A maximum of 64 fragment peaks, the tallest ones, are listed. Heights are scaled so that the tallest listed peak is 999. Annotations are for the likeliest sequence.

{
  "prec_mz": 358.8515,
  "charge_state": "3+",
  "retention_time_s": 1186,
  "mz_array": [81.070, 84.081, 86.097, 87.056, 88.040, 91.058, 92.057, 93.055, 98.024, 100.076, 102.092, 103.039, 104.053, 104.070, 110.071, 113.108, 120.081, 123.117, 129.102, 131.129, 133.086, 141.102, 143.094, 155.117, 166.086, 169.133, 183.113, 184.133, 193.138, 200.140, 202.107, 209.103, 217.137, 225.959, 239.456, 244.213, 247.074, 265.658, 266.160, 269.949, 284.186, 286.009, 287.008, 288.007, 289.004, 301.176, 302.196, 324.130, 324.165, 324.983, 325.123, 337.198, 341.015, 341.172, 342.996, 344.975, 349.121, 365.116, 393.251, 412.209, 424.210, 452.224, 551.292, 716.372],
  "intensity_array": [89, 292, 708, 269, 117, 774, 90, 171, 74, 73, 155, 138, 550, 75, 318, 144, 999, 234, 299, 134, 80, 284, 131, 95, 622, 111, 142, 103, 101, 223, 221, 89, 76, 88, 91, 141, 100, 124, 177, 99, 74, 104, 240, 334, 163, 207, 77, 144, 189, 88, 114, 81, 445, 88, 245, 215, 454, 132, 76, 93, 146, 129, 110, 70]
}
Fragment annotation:
120.081 imm F
86.097 imm L/I
166.086 y1
104.053 imm M
110.071 imm H
84.081 imm K-NH3
87.056 a1
200.140 a2
301.176 y5++
424.210 y7++
324.130 internal DAH
452.224 internal DAHK
265.658 y4++
88.040 imm D
337.198 internal AHK
393.251 y3
716.372 y6
Call: NLMDAHKVF (prob. 0.99)
Mods: none
Intensity explained: 40%
Cleavages seen: 6 of 8
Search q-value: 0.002
Measured neutral mass: 1073.533 Da
Order not shown by the fragments: N1-L2, K7-V8

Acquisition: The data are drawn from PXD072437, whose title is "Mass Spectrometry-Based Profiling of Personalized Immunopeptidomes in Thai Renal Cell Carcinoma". The sample analysed here came from Homo sapiens. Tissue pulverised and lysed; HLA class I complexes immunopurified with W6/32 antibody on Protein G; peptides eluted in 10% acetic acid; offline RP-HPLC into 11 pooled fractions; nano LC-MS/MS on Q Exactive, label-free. Digestion enzyme: none used. These spectra were measured on Q Exactive HF.